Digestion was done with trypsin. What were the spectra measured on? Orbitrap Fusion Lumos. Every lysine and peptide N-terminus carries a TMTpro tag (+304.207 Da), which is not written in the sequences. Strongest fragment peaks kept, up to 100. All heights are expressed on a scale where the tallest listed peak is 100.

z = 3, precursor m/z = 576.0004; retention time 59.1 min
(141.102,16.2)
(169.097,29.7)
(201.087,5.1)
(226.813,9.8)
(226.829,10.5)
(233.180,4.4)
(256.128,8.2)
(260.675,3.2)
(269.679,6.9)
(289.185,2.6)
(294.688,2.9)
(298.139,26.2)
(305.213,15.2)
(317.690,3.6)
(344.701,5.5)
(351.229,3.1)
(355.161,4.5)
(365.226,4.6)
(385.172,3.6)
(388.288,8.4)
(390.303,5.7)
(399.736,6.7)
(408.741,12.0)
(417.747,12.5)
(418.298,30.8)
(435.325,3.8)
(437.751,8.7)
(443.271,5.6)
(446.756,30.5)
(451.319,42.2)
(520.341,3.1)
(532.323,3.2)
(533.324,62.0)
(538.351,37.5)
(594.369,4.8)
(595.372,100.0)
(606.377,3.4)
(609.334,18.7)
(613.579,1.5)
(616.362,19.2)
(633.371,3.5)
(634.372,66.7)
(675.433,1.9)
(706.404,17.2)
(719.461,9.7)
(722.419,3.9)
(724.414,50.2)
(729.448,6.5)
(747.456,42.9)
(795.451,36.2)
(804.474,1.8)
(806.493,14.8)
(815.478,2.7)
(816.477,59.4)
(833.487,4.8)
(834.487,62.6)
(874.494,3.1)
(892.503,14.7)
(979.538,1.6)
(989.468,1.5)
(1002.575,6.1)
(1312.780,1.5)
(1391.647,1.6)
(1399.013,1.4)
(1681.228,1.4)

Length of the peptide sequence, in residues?
11 residues in total.

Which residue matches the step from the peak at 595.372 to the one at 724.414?
With a residue mass of 129.043, glutamate (E) matches the gap of 129.042.

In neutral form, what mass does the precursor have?
Subtract 1.00728 from the m/z and multiply the result by 3: 1724.979 Da.

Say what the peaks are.
y1 = 451.32, y2 = 538.35, y2^2+ = 269.68, y3 = 595.37, y4 = 724.41, y5 = 795.45, y6 = 892.50, y6^2+ = 446.76, y7 = 979.54, b1 = 418.30, b2 = 533.32, b3 = 634.37, b4 = 747.46, b5 = 834.49, b7 = 1002.58, y2-18 = 520.34, y2-18^2+ = 260.68, y3-18^2+ = 289.19, y4-18 = 706.40, y6-18 = 874.49, y6-18^2+ = 437.75, b3-18 = 616.36, b4-18 = 729.45, b5-18 = 816.48, a1 = 390.30, a3 = 606.38, a4 = 719.46, a5 = 806.49, internal-PA-28 = 141.10, internal-PA = 169.10, internal-AE = 201.09, internal-SPA = 256.13, internal-PAE = 298.14, internal-PAEG = 355.16, internal-SPAE = 385.17, tag ion = 305.21

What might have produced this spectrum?
LN[+0.9840]TLSPAEGSK (99%)

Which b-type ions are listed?
b1, b2, b3, b4, b5 and b7.

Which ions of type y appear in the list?
y1, y2, y3, y4, y5, y6 and y7.

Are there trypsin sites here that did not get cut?
Missed sites: 0.

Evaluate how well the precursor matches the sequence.
Theoretical m/z = 576.0008, thus error = -0.7 ppm.